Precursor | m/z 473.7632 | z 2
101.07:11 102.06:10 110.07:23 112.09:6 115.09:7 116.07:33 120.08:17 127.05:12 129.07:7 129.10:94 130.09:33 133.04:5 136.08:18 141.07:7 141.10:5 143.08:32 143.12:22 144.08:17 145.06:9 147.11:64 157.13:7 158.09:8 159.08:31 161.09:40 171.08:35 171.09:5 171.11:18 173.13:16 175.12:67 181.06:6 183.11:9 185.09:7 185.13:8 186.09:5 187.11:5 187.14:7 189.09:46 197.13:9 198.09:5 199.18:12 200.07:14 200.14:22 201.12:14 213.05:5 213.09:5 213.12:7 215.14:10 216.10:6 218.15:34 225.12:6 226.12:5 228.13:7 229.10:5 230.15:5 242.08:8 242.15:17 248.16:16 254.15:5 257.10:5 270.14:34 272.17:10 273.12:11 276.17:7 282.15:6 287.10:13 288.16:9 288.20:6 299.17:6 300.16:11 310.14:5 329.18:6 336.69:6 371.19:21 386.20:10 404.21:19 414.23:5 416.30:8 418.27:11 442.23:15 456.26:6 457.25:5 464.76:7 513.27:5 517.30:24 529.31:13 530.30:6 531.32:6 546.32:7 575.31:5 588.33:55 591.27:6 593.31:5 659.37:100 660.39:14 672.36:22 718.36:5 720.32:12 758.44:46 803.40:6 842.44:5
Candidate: STVAALE[+57.0215]AK [moderate]
Peak identities:
129.10: y1-H2O
130.09: y1-NH3
147.11: y1
161.09: a2
171.08: b2-H2O
189.09: b2
200.14: y2-H2O
201.12: y2-NH3
218.15: y2
242.15: VAA internal
270.14: b3-H2O
288.16: b3
371.19: ALE[+57.0215] internal
386.20: y3-H2O
404.21: y3
442.23: AALE[+57.0215] internal
464.76: precursor-H2O²⁺
517.30: y4
588.33: y5
659.37: y6
758.44: y7

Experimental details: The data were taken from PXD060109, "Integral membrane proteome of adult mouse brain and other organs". In terms of species, the sample is from Mus musculus. Digestion was done with trypsin.